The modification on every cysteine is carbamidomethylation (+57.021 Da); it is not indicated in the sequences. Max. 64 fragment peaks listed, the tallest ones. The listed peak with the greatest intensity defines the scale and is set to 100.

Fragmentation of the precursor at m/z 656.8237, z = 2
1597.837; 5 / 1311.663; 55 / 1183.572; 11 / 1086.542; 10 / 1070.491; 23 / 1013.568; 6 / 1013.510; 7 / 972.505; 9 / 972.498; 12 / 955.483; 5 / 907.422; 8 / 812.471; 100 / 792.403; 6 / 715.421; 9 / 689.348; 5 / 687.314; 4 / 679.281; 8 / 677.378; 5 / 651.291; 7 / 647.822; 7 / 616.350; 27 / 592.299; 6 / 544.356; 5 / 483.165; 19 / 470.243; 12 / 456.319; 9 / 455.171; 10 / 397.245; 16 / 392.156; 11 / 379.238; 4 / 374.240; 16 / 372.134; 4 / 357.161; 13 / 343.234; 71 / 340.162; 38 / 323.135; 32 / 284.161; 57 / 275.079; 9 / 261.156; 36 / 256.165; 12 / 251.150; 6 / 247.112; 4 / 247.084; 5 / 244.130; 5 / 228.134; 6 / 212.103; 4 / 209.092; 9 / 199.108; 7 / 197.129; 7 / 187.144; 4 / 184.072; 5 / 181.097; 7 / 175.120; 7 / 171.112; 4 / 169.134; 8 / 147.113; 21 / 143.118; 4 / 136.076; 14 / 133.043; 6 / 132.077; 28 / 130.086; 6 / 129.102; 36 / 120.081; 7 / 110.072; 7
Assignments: y1 +K (147.113) | y3 +PV (343.234) | y4 +I (456.319) | y5 +C (616.350) | y6 +V (715.421) | y7 +P (812.471) | y8 +C (972.498) | y9 +N (1086.542) | y10 2+ +P (592.299) | y1-H2O (129.102) | y1-NH3 (130.086) | y8-NH3 (955.483) | b2-H2O (209.092) | b3-H2O (323.135) | b4-H2O (483.165) | b6-H2O (679.281) | a2 (199.108) | parent-H2O 2+ (647.822) | int(CPV) (357.161) | int(PNC) (372.134) | int(PVCI) (470.243) | C(cam) immonium (133.043)
Leading candidate: EPNCPVCIPVK
Assignment confidence: near certain
Lower-ranked matches: none in contention
Modifications: only the fixed ones
Elemental formula: C56H93N15O17S2
Calculated mass: 1311.6315 Da
Precursor error: +1.0 ppm
Bond coverage: 9 of 10
Neutral mass: 1311.633 Da

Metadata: Organism(s): Arabidopsis thaliana. The sample: strain: Col-0; material: root; treatment: biotin 150 µM, 1 h; extract: streptavidin pull-down of biotinylated proteins. Cleaved with trypsin. The instrument in this experiment was Q Exactive HF. Note that fragments of known charge are reported as if singly charged.